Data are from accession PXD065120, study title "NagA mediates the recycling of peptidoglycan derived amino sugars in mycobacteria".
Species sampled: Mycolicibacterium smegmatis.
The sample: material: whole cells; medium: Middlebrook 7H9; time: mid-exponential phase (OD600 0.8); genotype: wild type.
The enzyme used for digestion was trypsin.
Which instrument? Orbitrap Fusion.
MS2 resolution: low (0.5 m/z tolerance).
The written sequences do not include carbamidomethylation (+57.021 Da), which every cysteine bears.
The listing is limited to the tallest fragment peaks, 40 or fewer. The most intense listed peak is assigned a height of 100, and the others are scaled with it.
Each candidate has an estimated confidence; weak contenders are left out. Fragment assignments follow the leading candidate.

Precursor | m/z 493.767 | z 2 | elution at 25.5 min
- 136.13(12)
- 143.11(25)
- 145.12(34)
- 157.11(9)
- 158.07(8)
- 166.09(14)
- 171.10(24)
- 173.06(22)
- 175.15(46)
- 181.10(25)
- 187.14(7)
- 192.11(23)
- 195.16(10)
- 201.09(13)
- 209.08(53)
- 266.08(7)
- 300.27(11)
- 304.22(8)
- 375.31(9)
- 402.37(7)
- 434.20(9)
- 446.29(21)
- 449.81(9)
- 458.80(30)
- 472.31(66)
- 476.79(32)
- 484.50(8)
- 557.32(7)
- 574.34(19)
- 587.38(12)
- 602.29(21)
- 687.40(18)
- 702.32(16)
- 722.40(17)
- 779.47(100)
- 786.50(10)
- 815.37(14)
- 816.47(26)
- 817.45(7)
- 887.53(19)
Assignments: a2 = 143.11, y1-H2O = 157.11, b2 = 171.10, y1 = 175.15, b3 = 300.27, y2 = 304.22, y3 = 375.31, y4 = 446.29, y5-NH3 = 557.32, y5 = 574.34, y6 = 687.40, y7 = 816.47, y7 M+1 = 817.45, y8 = 887.53
Leading candidate: VAELQAAER
Confidence: secure, 99%
Modified residues: none
Cleavages seen: 8 of 8
Species: Mycolicibacterium smegmatis